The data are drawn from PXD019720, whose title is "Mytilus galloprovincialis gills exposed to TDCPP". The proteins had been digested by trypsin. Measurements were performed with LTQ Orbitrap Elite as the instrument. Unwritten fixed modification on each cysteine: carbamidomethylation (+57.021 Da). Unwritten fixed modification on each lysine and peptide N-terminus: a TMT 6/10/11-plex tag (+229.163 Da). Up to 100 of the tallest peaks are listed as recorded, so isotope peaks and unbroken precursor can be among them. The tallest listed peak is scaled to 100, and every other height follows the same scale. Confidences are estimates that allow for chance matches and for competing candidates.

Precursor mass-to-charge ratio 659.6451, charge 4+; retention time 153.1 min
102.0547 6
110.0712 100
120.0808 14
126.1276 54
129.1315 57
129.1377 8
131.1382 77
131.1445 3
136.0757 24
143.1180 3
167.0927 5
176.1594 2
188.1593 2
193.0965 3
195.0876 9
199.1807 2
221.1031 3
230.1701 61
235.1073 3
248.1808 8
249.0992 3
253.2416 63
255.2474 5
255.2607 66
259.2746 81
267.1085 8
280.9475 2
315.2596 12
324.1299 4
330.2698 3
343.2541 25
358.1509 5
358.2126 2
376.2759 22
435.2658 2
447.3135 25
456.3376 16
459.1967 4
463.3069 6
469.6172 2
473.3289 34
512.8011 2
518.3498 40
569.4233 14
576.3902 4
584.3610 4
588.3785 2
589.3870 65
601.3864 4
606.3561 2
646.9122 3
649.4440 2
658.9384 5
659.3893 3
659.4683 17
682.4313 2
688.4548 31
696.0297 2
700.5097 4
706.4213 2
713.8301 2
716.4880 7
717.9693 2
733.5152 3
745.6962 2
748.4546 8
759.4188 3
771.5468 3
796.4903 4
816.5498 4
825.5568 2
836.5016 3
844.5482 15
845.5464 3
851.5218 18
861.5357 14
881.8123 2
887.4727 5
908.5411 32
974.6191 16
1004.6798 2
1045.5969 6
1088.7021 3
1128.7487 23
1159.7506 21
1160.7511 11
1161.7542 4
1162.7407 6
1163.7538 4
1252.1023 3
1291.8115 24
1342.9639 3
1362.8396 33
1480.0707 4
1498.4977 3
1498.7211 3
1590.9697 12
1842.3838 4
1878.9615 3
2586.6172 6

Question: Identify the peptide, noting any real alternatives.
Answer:
1. IKAPLFYAVEHGYVAAAK (99%)

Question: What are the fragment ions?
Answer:
110.0712,imm H
131.1382,tag reporter
589.3870,y4
230.1701,intact tag
129.1315,tag reporter
126.1276,tag reporter
518.3498,y3
1362.8396,b8
908.5411,y7
688.4548,y5
447.3135,y2
343.2541,b1
136.0757,imm Y
1291.8115,b7
1128.7487,b6
376.2759,y1
851.5218,y6
120.0808,imm F
315.2596,a1
1590.9697,b10
195.0876,internal HG
267.1085,internal EH
129.1377,tag reporter
1045.5969,y8
102.0547,imm E
167.0927,internal HG-CO
358.1509,internal HGY
700.5097,b2
324.1299,internal EHG
131.1445,tag reporter
771.5468,b3
249.0992,internal EH-H2O
235.1073,internal YA
358.2126,internal PLF

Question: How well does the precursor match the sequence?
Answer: The deviation from the calculated m/z of 659.6449 is +0.3 ppm.